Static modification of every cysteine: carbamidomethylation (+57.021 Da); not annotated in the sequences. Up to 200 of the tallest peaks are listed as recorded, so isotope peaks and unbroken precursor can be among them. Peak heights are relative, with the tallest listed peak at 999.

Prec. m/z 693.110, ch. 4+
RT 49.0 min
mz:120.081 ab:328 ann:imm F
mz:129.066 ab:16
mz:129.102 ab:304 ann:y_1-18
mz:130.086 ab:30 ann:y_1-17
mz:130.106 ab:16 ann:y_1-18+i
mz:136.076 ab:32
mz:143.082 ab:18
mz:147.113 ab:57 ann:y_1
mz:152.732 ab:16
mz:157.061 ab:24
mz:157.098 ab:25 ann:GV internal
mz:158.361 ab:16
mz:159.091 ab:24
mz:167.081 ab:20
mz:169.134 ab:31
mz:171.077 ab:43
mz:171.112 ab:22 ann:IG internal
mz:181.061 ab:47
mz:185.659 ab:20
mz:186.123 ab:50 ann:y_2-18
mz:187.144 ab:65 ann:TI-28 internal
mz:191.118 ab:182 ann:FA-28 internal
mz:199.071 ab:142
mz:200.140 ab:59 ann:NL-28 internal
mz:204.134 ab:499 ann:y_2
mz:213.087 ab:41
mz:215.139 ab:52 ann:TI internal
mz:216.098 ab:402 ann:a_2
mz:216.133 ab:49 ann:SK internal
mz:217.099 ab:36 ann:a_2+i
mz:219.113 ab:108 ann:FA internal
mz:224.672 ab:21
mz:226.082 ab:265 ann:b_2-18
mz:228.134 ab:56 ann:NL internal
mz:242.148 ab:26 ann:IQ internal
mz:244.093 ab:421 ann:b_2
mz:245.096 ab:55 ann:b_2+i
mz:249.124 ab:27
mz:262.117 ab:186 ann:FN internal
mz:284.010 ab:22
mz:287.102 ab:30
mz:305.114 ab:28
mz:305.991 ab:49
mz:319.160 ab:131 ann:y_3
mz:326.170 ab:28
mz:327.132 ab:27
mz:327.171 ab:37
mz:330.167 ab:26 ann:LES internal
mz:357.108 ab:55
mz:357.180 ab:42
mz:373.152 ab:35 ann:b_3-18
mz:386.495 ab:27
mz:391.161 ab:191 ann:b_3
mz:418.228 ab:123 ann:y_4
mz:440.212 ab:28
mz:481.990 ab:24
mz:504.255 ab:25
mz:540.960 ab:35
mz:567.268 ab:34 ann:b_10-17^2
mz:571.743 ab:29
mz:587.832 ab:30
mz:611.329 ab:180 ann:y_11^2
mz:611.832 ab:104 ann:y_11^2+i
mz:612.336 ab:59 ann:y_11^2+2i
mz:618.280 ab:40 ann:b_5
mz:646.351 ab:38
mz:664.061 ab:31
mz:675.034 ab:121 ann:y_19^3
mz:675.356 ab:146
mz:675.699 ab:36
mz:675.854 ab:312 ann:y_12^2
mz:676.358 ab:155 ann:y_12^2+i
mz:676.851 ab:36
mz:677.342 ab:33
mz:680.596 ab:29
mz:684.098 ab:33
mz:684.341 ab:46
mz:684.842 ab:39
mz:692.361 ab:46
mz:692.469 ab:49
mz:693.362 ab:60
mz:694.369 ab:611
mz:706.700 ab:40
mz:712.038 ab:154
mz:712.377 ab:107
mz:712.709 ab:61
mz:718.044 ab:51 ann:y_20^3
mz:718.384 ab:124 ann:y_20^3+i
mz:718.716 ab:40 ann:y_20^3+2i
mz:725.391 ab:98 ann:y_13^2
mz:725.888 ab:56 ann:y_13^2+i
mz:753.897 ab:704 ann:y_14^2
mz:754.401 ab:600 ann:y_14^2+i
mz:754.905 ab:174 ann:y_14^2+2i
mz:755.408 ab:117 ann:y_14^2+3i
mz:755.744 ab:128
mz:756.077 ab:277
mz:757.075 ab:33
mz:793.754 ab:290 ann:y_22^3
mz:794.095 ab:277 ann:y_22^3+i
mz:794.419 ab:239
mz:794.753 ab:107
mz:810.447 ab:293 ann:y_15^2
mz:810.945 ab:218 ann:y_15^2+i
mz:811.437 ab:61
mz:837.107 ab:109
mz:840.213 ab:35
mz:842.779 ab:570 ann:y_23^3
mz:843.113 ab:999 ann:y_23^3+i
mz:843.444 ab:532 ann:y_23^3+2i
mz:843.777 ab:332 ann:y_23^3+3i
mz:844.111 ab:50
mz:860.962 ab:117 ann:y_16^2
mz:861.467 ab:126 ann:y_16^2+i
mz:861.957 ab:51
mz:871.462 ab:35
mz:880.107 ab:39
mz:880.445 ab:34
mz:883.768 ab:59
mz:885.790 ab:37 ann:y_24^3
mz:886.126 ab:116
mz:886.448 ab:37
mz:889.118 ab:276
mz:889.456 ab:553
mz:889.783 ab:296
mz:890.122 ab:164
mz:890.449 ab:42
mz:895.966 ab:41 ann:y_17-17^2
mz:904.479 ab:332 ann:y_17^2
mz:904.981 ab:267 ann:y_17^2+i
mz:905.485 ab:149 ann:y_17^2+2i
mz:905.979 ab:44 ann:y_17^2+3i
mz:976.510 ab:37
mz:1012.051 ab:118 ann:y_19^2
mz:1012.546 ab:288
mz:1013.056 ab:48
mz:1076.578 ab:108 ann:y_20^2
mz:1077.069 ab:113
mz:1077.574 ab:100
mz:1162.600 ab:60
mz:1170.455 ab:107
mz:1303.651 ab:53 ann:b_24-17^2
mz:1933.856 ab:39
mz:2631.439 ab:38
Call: NEFNLESKSTIGVEFATRSIQVDGK - 0.99
Mods: none | Monoisotopic mass: 2768.3981 Da | Share of listed intensity explained: 65% | Bonds covered: 16 of 24

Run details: This sample is of Homo sapiens origin. The sample was digested using trypsin. The technique used to fragment the peptides was HCD.